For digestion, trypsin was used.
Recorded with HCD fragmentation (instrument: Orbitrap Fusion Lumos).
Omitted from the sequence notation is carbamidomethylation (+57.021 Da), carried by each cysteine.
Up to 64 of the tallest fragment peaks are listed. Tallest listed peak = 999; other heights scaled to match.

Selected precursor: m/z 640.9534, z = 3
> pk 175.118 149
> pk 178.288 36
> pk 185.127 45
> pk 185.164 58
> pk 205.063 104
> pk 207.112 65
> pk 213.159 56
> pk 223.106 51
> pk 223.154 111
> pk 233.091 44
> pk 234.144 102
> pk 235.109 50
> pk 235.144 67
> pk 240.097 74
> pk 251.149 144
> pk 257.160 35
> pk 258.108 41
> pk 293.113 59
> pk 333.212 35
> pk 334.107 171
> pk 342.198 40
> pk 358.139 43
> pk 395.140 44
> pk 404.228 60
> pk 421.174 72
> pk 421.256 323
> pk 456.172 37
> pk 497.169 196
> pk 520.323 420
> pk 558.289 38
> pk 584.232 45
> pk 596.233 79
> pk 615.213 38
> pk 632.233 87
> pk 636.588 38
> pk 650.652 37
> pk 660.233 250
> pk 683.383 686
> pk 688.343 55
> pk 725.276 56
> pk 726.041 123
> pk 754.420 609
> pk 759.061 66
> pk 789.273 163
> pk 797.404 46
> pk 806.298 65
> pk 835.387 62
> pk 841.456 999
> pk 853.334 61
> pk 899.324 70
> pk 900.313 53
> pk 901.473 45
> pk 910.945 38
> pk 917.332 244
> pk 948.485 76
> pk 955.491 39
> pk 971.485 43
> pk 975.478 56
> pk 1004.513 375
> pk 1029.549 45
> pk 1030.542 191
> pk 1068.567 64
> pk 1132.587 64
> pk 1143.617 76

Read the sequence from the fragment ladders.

The precursor sits at m/z 640.9534 with charge 3+, so the neutral mass is 1919.838 Da.

y series, read from the C-terminus, starting from water plus a proton (19.018):
y1 175.118: +156.100 = R
y3 421.256: +246.138 = a gap, perhaps F + V
y4 520.323: +99.067 = V
y5 683.383: +163.060 = Y
y6 754.420: +71.037 = A
y7 841.456: +87.036 = S
y8 1004.513: +163.057 = Y
y9 1132.587: +128.074 = Q
MH+ - last y ion: 788.26 = a stretch of undetermined residues

The b series is read from the N-terminus and starts from a proton (1.007):
b2 205.063: +204.056 = a gap, perhaps G + M(+15.99)
b3 334.107: +129.044 = E
b4 497.169: +163.062 = Y
b5 660.233: +163.064 = Y
b6 789.273: +129.040 = E
b7 917.332: +128.059 = Q

Together the steps give [204.056]EYYEQYSAYV[246.138]R, with each open stretch written as its mass.

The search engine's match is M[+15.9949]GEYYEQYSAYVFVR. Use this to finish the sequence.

M[+15.9949]G weighs 204.057, for the gap of 204.056.
FV weighs 246.137, for the gap of 246.138.
Its calculated mass is 1919.840 Da, and the precursor gives 1919.838.

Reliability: 99%
What each peak is:
y1	175.12
b2	205.06
int(AY-CO)	207.11
int(AY)	235.11
int(EQ-H2O)	240.10
y2-NH3	257.16
int(EQ)	258.11
int(EY)	293.11
b3	334.11
y5²⁺	342.20
y3-NH3	404.23
int(YEQ)	421.17
y3	421.26
int(EYY)	456.17
b4	497.17
y4	520.32
int(YYEQ)	584.23
b5-CH4SO	596.23
a5	632.23
b5	660.23
y5	683.38
b6-CH4SO	725.28
y6	754.42
b6	789.27
y7	841.46
b7-CH4SO	853.33
b7-H2O	899.32
b7-NH3	900.31
b7	917.33
y8	1004.51
y9	1132.59